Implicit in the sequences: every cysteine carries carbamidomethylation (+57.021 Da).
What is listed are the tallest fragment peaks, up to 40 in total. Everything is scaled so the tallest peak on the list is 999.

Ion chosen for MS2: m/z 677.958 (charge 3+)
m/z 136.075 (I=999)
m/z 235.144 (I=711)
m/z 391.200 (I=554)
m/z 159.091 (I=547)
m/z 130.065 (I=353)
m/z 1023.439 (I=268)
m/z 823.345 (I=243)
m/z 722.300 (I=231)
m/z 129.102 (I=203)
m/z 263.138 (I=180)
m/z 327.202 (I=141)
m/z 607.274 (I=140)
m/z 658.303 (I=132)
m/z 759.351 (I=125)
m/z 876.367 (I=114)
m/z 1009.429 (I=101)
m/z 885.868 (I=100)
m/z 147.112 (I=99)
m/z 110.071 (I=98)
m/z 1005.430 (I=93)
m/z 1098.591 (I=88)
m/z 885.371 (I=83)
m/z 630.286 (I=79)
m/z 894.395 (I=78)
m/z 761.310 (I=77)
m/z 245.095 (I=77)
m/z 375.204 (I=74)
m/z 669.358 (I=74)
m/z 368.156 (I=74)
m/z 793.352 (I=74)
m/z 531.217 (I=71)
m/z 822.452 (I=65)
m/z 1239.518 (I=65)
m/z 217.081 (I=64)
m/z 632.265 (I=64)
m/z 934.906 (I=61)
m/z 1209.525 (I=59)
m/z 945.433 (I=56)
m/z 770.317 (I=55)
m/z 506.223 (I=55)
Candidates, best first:
#1 YVETHYTEWTDTDPM(+15.99)K	confident, 99%
Molecular formula: C90H126N20O32S; Calculated monoisotopic mass: 2030.8568 Da; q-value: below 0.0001; Observed mass: 2030.852 Da; Order not shown by the fragments: E3-T4, P14-M15
Assigned peaks: immonium H (110.071), y1-18 (129.102), immonium Y (136.075), y1 (147.112), immonium W (159.091), internal TD (217.081), a2 (235.144), internal PM(+15.99) (245.095), b2 (263.138), y3-64 (327.202), internal ETH (368.156), y3 (391.200), y4 (506.223), internal ETHY (531.217), y5 (607.274), b5 (630.286), y6-64 (658.303), y6 (722.300), y7-64 (759.351), y12^2 (770.317), b6 (793.352), y7 (823.345), y14-18^2 (876.367), y14^2 (885.371), y14^2 13C (885.868), b7 (894.395), y15^2 (934.906), y8-64 (945.433), b8-18 (1005.430), y8 (1009.429), b8 (1023.439), b9 (1209.525), y10 (1239.518)

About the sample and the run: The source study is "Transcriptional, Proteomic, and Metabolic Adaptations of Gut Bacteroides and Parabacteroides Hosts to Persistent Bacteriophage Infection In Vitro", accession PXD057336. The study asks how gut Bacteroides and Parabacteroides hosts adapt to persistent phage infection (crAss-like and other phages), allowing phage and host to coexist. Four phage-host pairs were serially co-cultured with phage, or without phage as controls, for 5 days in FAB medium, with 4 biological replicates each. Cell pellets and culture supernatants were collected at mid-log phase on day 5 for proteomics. The sample was digested using trypsin. The mass spectrometer used was Orbitrap Exploris 480, with HCD as the fragmentation method.